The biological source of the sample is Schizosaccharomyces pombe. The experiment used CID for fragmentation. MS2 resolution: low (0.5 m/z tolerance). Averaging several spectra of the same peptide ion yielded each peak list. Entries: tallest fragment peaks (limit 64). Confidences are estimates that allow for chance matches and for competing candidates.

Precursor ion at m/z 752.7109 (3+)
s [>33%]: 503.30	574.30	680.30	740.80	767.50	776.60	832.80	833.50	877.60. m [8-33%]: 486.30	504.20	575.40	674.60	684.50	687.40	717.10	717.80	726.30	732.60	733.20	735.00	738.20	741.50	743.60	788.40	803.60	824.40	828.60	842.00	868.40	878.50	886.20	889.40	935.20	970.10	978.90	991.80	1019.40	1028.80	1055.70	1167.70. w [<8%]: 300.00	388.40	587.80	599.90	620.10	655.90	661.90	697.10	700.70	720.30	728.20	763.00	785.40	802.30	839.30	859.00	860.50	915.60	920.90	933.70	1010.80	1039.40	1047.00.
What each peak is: 503.30 is y4, 574.30 is y5, 687.40 is y6, 788.40 is y7, 889.40 is y8, 886.20 is y15^2+, 978.90 is y16^2+, 1028.80 is y17^2+, 486.30 is b4, 1039.40 is b8, 684.50 is b11^2+, 735.00 is b12^2+, 785.40 is b13^2+, 842.00 is b14^2+, 877.60 is b15^2+, 935.20 is b16^2+, 991.80 is b17^2+, 1055.70 is b18^2+, 970.10 is y16-H2O^2+, 776.60 is b13-H2O^2+, 832.80 is b14-H2O^2+, 868.40 is b15-H2O^2+, 504.20 is y4 M+1, 575.40 is y5 M+1
Assignment: SIVWNYFEQAETTIADLQK (prob. 99%)
Theoretical neutral mass: 2255.1110 Da; Share of listed intensity explained: 56%; Cleavages seen: 12 of 18; Source protein: Multistep phosphorelay regulator 1 (mpr1, O94321)